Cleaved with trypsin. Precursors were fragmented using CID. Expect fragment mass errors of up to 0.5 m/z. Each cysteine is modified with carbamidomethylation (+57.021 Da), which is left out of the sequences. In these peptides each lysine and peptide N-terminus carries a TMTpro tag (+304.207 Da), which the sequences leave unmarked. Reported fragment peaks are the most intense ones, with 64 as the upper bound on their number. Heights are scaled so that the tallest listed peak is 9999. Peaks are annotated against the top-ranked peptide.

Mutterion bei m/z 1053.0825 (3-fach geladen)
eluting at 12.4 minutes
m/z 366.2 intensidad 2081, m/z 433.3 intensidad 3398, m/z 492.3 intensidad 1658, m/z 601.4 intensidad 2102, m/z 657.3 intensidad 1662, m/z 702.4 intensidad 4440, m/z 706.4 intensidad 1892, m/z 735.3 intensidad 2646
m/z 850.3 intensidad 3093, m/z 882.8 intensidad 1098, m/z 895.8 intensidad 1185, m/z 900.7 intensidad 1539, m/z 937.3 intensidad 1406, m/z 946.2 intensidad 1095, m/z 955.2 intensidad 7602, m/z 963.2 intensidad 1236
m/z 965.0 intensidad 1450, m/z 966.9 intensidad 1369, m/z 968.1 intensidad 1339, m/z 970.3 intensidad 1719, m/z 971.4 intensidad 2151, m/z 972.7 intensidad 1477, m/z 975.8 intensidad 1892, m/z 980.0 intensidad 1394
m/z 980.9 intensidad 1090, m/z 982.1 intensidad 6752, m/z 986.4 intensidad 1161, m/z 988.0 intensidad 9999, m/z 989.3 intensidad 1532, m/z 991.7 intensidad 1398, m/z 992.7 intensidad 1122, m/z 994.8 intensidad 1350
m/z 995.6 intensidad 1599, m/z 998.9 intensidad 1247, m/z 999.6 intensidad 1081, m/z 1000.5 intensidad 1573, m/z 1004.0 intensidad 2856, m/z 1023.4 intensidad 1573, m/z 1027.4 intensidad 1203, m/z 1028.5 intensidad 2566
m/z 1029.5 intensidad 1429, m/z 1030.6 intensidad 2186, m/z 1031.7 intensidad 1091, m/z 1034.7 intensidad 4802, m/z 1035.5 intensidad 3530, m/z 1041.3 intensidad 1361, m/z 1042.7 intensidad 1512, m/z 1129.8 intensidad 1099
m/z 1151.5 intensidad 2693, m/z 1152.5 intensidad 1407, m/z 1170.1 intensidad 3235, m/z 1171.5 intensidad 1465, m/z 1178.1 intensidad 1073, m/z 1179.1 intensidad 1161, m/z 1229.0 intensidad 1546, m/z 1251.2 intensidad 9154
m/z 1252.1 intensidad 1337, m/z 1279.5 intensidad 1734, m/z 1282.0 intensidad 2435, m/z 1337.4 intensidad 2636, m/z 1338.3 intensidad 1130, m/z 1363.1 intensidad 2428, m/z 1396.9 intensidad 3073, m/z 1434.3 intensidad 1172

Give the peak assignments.
955.2 → b16-H3PO4 2+
702.4 → b4
433.3 → b1
850.3 → y8
1004.0 → b16 2+
1151.5 → y11
735.3 → y7
1337.4 → y13
1363.1 → y26 2+
971.4 → b7
601.4 → b3
492.3 → y4
1152.5 → y11 M+1
1338.3 → y13 M+1
1129.8 → y21 2+

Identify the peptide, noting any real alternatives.
QPATPTAAES(+79.97)S(+79.97)EGEGEEGDDGGETESR
Confidence: very likely
Alternative assignments: none

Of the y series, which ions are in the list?
y4, y7, y8, y11, y13, y21 and y26.

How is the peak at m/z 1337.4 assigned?
m/z 1337.4 is due to y13, that is, the last 13 residues (GEEGDDGGETESR), charge 1+.

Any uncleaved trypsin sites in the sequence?
None.

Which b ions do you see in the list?
b1, b3, b4, b7 and b16.